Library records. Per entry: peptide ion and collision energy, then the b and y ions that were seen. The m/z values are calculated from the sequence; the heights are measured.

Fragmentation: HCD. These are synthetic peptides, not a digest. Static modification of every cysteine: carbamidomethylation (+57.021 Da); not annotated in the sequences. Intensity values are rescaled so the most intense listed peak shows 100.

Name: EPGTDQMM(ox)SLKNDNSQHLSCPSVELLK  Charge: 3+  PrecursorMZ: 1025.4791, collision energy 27
147.113 53 y1
260.197 46 y2
373.281 26 y3
500.199 13 b5
502.324 14 y4
641.845 42 y11(2+)
785.477 44 y7
806.412 40 y14(2+)
863.925 13 y15(2+)
920.947 20 y16(2+)
945.507 36 y8
984.994 20 y17(2+)
1021.949 19 b18(2+)
1032.539 100 y9
1085.052 23 y19(2+)
1145.623 50 y10
1158.570 14 y20(2+)
1282.682 27 y11
1408.120 14 b25(2+)
1464.662 13 b26(2+)

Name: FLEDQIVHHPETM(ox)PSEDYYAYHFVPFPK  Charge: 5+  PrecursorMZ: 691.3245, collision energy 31
147.113 10 y1
244.166 100 y2
261.160 36 b2
390.202 6 b3
391.234 6 y3
436.245 17 y7(2+)
488.287 55 y4
505.229 4 b4
517.777 8 y8(2+)
553.295 6 y9(2+)
587.355 14 y5
620.626 8 y15(3+)
634.827 12 y10(2+)
673.330 5 b11(2+)
716.358 15 y11(2+)
723.854 8 b12(2+)
734.424 20 y6
746.372 5 b6
773.872 15 y12(2+)
797.372 9 b13(2+)
824.372 2 y20(3+)
838.393 15 y13(2+)
870.058 2 y21(3+)
871.482 19 y7
881.909 6 y14(2+)
903.081 3 y22(3+)
930.436 20 y15(2+)
983.462 5 y24(3+)
1011.449 2 b17(2+)
1034.546 14 y8
1105.583 13 y9
1119.558 3 b9
1167.525 3 y19(2+)
1268.646 5 y10
1304.584 2 y21(2+)
1433.626 2 b23(2+)

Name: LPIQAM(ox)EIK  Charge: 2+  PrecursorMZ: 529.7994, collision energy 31
147.113 10 y1
211.144 32 b2
260.197 14 y2
324.228 3 b3
389.239 1 y3
424.731 3 y7(2+)
452.287 3 b4
473.257 100 y8(2+)
523.324 2 b5
536.275 5 y4
607.312 20 y5
670.359 1 b6
735.371 47 y6
799.402 10 b7
848.455 35 y7
912.486 2 b8
945.507 18 y8

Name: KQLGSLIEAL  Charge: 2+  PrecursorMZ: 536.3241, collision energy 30
132.102 100 y1
203.139 56 y2
257.161 1 b2
332.182 4 y3
370.245 4 b3
370.737 6 b7(2+)
435.258 11 b8(2+)
514.298 4 b5
627.382 28 b6
740.466 30 b7
869.509 51 b8

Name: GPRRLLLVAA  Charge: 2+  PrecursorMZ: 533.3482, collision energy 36
161.092 98 y2
260.160 18 y3
290.688 14 b5(2+)
311.183 7 b3
347.230 47 b6(2+)
373.245 4 y4
403.772 95 b7(2+)
453.306 100 b8(2+)
456.311 5 y8(2+)
467.284 9 b4
488.824 55 b9(2+)
504.837 19 y9(2+)
580.368 4 b5
693.452 6 b6
755.514 12 y7
806.536 13 b7
905.604 7 b8

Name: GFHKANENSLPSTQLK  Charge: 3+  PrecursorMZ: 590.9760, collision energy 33
147.113 3 y1
205.097 1 b2
260.197 2 y2
337.198 29 y6(2+)
342.156 4 b3
388.255 2 y3
392.690 2 b7(2+)
393.740 1 y7(2+)
449.712 4 b8(2+)
489.303 6 y4
493.228 16 b9(2+)
549.770 3 b10(2+)
576.335 9 y5
673.388 100 y6
715.386 2 y13(2+)
783.915 2 y14(2+)
784.374 4 b7
786.472 4 y7
873.504 4 y8
898.417 3 b8
985.449 6 b9
987.547 1 y9
1098.533 3 b10

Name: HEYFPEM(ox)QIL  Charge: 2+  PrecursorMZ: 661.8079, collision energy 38
132.102 7 y1
245.186 7 y2
267.109 52 b2
337.650 7 b5(2+)
402.172 5 b6(2+)
430.172 45 b3
577.241 100 b4
674.293 4 b5
803.336 49 b6
950.371 12 b7
1078.430 7 b8